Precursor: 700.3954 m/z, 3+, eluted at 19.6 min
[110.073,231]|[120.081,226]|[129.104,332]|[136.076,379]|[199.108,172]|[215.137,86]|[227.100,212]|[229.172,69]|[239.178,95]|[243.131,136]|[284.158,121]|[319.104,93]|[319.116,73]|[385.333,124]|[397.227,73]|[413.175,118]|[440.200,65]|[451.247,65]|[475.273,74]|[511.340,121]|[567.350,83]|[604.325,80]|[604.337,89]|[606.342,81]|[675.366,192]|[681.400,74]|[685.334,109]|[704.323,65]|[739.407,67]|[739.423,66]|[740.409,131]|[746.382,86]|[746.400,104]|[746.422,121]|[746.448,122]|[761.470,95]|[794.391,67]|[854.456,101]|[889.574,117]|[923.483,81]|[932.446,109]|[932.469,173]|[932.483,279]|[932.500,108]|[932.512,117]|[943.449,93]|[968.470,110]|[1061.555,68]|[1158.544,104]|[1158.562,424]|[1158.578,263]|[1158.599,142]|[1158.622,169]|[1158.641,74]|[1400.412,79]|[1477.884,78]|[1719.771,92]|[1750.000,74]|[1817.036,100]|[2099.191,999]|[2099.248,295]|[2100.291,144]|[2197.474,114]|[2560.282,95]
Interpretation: (+42.01)-ALKRIHKELNDLARDPPA [strong]
Modified residues: acetylation on the N-terminus | Elemental formula: C92H155N29O27 | Calculated mass: 2098.1647 Da | Mass error: -0.2 ppm | Bond coverage: 6 of 17 | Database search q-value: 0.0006 | Protein: Ubiquitin-conjugating enzyme E2 D2 (UBE2D2, P62837) | Residues: 2-19 | Precursor neutral mass: 2098.164 Da
Labelled peaks: 284.158 y3, 739.407 y7, 968.470 y9, 511.340 b4, 761.470 b6, 889.574 b7, 110.073 imm H

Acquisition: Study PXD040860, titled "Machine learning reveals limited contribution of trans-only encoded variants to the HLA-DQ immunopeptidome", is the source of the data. Organism: Homo sapiens. Sample conditions: run type: fraction series; strain: IHW09090; material: HLA-homozygous B lymphoblastoid cells; medium: RPMI with 15% fetal bovine serum and sodium pyruvate; extract: HLA-DQ-bound peptides (SPVL3 antibody affinity eluate); fraction: RP-HPLC fraction 23. No protease was used to prepare these peptides. MS/MS acquired on TripleTOF 5600.